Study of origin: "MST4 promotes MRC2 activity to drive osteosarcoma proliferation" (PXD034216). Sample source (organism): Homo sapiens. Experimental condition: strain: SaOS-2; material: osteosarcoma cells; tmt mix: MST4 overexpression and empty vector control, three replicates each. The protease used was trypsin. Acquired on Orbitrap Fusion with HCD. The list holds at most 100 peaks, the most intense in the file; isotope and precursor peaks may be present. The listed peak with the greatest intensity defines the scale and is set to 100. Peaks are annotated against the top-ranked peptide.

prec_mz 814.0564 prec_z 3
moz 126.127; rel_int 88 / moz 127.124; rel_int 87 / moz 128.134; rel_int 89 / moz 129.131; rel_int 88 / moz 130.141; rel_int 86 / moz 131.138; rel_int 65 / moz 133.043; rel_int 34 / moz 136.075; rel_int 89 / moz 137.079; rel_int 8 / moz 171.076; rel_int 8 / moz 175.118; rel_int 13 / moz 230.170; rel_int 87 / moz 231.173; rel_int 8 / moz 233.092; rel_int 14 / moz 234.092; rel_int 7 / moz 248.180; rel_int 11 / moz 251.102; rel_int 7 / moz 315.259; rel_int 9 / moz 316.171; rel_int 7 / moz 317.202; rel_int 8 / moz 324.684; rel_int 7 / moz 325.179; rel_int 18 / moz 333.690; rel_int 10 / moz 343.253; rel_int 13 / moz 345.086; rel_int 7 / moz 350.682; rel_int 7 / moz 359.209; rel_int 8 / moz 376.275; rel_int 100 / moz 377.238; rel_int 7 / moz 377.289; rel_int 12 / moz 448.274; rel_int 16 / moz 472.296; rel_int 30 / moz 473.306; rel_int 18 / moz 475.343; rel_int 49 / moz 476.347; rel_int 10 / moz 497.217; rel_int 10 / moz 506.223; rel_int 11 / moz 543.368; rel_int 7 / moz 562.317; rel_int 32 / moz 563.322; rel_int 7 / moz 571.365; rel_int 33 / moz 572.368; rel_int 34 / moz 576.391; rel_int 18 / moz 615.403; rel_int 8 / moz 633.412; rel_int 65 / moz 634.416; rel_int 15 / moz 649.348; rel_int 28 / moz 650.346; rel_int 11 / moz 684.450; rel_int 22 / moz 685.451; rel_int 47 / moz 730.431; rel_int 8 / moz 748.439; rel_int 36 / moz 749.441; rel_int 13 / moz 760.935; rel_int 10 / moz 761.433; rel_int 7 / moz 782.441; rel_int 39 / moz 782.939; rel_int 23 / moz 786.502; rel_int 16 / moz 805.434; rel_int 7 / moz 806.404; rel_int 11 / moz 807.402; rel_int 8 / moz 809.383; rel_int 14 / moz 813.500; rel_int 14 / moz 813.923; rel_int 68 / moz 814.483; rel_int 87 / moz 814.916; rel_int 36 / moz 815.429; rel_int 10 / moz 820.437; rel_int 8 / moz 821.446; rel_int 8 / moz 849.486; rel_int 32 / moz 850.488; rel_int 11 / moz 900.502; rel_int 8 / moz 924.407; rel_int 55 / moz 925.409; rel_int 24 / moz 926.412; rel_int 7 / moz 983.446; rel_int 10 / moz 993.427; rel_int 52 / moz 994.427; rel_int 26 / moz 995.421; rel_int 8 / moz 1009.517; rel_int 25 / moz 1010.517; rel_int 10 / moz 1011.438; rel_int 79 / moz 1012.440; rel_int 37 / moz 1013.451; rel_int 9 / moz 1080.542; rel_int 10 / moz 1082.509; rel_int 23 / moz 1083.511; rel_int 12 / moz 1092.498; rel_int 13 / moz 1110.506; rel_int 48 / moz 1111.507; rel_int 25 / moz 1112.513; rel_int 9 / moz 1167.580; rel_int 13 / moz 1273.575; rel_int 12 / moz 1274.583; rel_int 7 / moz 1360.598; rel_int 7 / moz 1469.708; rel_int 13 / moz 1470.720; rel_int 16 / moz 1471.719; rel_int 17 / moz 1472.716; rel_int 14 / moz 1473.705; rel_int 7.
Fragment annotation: y1 +K(+229.16) at 376.28, y2 +V at 475.34, y3 +T at 576.39, y4 +G at 633.41, y5 +D at 748.44, y6 +T at 849.49, y7 +C(+57.02) at 1009.52, y9 +SA at 1167.58, b1 +(+229.16)-F at 377.24, b2 +A at 448.27, b3 +N at 562.32, b4 +S at 649.35, b5 +C(+57.02) at 809.38, b6 +D at 924.41, b7 +S at 1011.44, b8 +V at 1110.51, b9 +Y at 1273.58, b10 +S at 1360.60, y4-H2O at 615.40, y5-H2O at 730.43, b7-H2O at 993.43, b8-H2O at 1092.50, a7 at 983.45, a8 at 1082.51, int. YS-H2O at 233.09, int. YS at 251.10, imm(C(cam)) at 133.04, imm(Y) at 136.08, cleaved tag at 230.17, reporter ion at 126.13, reporter ion at 127.12, reporter ion at 128.13, reporter ion at 129.13, reporter ion at 130.14, reporter ion at 131.14, imm(Y)+i at 137.08, cleaved tag+i at 231.17, y2+i at 476.35, b3+i at 563.32, y4+i at 634.42, b4+i at 650.35, y5+i at 749.44, y6+i at 850.49, b6+i at 925.41, b6+2i at 926.41, b7-H2O+i at 994.43, y7+i at 1010.52, b7+i at 1012.44, b7+2i at 1013.45, a8+i at 1083.51, b8+i at 1111.51, b8+2i at 1112.51, b9+i at 1274.58
Putative peptide: (+229.16)-FANSC(+57.02)DSVYSAC(+57.02)TDGTVK(+229.16)
Confidence: very high, 99%
Chemical formula: C97[13C]8H164N24[15N]2O36S2; Calculated monoisotopic mass: 2439.1452 Da; Bonds covered: 17 of 17; Protein: WD repeat-containing protein 89 (WDR89, Q96FK6); Location: 78-95; Measured neutral mass: 2439.147 Da